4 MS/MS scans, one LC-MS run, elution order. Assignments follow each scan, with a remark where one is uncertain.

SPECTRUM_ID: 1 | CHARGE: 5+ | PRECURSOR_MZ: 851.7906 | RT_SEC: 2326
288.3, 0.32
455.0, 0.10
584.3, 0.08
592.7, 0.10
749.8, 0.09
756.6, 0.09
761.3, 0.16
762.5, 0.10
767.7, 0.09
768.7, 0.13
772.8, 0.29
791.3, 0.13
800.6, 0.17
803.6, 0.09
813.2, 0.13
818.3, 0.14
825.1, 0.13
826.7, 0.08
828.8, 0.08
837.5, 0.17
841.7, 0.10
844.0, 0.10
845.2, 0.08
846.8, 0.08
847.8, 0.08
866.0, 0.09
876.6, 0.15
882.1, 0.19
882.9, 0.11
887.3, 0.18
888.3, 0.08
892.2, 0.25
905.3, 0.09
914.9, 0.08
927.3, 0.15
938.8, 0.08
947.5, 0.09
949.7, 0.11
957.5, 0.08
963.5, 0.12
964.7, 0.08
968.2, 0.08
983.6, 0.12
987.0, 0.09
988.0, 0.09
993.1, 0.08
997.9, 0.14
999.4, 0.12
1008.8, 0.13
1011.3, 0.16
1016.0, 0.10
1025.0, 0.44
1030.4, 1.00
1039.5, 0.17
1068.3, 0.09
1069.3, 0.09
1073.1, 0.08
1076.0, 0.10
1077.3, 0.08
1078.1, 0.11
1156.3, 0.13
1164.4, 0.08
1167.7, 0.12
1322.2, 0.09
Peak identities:
288.3,y2
791.3,y6
1322.2,y23++
761.3,b6
892.2,b7
1039.5,b8
1167.7,b9
584.3,b9++
749.8,b12++
1008.8,b17++
762.5,b6 13C
Top candidate: FRC(cam)PEAMFQPSFLGMESAGIHETSYNSIM(ox)KC(cam)DIDIR picked at isotope +1 - fair / FRC(cam)PEAMFQPSFLGM(ox)ESAGIHETSYNSIMKC(cam)DIDIR picked at isotope +1 - speculative

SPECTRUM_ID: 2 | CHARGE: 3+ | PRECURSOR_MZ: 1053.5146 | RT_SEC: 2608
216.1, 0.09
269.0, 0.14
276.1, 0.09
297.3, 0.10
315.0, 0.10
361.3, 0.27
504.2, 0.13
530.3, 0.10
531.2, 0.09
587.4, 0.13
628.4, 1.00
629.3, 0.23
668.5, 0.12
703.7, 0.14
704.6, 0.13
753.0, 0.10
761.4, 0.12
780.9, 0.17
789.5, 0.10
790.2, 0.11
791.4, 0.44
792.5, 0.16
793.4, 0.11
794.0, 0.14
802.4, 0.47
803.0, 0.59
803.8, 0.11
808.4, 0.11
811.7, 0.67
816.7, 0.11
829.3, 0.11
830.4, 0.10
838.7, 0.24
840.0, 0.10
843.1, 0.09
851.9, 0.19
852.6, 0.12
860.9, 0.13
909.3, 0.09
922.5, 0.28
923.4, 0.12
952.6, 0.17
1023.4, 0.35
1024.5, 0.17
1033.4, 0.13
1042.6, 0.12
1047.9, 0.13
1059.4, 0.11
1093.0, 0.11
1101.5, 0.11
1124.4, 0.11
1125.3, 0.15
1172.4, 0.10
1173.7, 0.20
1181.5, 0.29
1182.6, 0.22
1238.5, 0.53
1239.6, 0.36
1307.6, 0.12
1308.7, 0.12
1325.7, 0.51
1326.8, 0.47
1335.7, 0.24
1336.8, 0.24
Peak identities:
361.3,y3
628.4,y6
791.4,y7
922.5,y8
1023.4,y9
1124.4,y10
1181.5,y11
1238.5,y12
1325.7,y13
276.1,b2
504.2,b4
1059.4,b8
530.3,b8++
1172.4,b9
1335.7,b10
668.5,b10++
811.7,b13++
860.9,b14++
851.9,b14-H2O++
790.2,b21+++ or y22-H2O+++
1307.6,y13-H2O or a10
1047.9,p-H2O+++
629.3,y6 13C
792.5,y7 13C
923.4,y8 13C
1024.5,y9 13C
1182.6,y11 13C
1239.6,y12 13C
1326.8,y13 13C
1336.8,b10 13C
Top candidate: C(cam)DIDIRK(carb)DLYANTVLSGGTTMYPGIADR - good
Error: +1.5 ppm
Explained intensity: 62%
Backbone bonds with an ion: 16 of 27

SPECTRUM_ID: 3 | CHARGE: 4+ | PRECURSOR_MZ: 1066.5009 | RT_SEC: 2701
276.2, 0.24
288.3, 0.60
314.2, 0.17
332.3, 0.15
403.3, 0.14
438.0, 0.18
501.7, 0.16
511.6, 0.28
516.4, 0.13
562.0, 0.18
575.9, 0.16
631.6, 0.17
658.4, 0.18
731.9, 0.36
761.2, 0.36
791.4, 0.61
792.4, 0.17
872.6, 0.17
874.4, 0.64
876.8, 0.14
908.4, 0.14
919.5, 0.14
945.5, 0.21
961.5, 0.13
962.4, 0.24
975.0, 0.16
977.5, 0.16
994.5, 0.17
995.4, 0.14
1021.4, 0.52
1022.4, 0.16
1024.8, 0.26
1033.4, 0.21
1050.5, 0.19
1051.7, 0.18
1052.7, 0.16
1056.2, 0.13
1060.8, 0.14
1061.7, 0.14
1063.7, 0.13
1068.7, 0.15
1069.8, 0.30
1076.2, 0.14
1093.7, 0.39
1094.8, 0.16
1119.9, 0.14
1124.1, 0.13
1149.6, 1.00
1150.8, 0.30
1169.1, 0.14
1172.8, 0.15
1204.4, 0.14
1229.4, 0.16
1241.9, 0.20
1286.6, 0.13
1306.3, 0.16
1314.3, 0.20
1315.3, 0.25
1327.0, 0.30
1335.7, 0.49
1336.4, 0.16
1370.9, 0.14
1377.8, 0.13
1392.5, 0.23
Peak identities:
288.3,y2
403.3,y3
516.4,y4
631.6,y5
791.4,y6
962.4,y7
1093.7,y8
1069.8,y17++
1241.9,y21++
1335.7,y23++
1392.5,y24++
761.2,b6
874.4,b7
438.0,b7++
1021.4,b8
1149.6,b9
1063.7,b19++
945.5,y7-NH3
276.2,a2
792.4,y6 13C
1022.4,b8 13C
1094.8,y8 13C
Top candidate: FRC(cam)PEALFQPSFLGMESAGIHETSYNSIMK(carb)C(cam)DIDIR - fair

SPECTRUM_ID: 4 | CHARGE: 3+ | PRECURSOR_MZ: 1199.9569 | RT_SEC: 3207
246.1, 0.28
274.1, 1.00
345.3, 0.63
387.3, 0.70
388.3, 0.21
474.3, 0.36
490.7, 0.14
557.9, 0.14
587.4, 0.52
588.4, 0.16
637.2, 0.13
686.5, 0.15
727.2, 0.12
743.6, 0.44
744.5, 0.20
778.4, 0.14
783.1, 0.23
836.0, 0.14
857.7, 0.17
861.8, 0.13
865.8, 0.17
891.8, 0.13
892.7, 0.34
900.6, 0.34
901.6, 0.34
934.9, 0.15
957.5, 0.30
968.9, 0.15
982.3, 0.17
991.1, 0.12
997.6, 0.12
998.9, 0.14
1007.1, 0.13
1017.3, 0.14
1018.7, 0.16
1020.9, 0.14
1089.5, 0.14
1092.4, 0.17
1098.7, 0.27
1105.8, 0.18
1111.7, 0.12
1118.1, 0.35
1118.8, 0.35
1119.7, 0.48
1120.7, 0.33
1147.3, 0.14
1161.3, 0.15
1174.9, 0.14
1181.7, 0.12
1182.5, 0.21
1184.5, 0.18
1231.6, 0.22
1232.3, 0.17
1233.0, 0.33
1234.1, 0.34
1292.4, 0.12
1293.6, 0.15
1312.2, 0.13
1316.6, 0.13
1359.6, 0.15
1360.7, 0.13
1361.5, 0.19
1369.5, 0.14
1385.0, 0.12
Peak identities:
345.3,y3
474.3,y4
587.4,y5
686.5,y6
743.6,y7
857.7,y8
1017.3,y9
1118.8,y10
1231.6,y11
1359.6,y12
274.1,b2
387.3,b3
1184.5,b21++
997.6,b18-H2O++
246.1,a2
388.3,b3 13C
588.4,y5 13C
744.5,y7 13C
1360.7,y12 13C
Top candidate: C(cam)IIPNEK(carb)KQSGMIDAALVLNQLTC(cam)NGVLEGIR - speculative / C(cam)IIPNEKK(carb)QSGMIDAALVLNQLTC(cam)NGVLEGIR - speculative

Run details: The sample was obtained from Caenorhabditis elegans. Recorded for this sample: strain: N2; genotype: wild type; material: whole worms; time: young adult; extract: amyloid enrichment (water-recovered, NaCl-precipitated insoluble fraction). The enzyme used for digestion was trypsin. The mass spectrometer used was Orbitrap Fusion Lumos, with HCD as the fragmentation method. Fragment m/z values are accurate only to about 0.5.